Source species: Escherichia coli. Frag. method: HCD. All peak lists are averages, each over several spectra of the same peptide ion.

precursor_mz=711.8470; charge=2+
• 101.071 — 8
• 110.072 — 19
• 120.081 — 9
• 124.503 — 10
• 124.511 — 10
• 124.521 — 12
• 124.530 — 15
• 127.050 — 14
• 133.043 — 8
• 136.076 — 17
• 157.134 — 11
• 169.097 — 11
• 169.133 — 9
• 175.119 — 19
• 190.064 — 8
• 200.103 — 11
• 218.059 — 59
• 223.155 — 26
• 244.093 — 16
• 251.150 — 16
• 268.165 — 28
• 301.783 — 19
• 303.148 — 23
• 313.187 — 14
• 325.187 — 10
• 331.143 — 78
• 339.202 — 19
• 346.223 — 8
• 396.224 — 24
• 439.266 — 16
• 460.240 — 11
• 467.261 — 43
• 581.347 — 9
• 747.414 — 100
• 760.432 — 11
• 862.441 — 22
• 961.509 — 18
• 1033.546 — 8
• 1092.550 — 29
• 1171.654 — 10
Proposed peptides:
* C(+57.02)GIMVDPQYIAR - 0.99
Formula: C61H99N17O18S2
Intensity explained: 48%
Bond coverage: 6 of 11
Species: Escherichia coli
Assigned peaks:
• 101.071 — 8 <immonium Q>
• 110.072 — 19 <none>
• 120.081 — 9 <none>
• 124.503 — 10 <none>
• 124.511 — 10 <none>
• 124.521 — 12 <none>
• 124.530 — 15 <none>
• 127.050 — 14 <none>
• 133.043 — 8 <a1>
• 136.076 — 17 <immonium Y>
• 157.134 — 11 <none>
• 169.097 — 11 <none>
• 169.133 — 9 <none>
• 175.119 — 19 <y1>
• 190.064 — 8 <a2>
• 200.103 — 11 <none>
• 218.059 — 59 <b2>
• 223.155 — 26 <none>
• 244.093 — 16 <none>
• 251.150 — 16 <none>
• 268.165 — 28 <none>
• 301.783 — 19 <none>
• 303.148 — 23 <a3>
• 313.187 — 14 <none>
• 325.187 — 10 <none>
• 331.143 — 78 <b3>
• 339.202 — 19 <none>
• 346.223 — 8 <none>
• 396.224 — 24 <none>
• 439.266 — 16 <none>
• 460.240 — 11 <none>
• 467.261 — 43 <none>
• 581.347 — 9 <none>
• 747.414 — 100 <y6>
• 760.432 — 11 <none>
• 862.441 — 22 <y7>
• 961.509 — 18 <y8>
• 1033.546 — 8 <none>
• 1092.550 — 29 <y9>
• 1171.654 — 10 <none>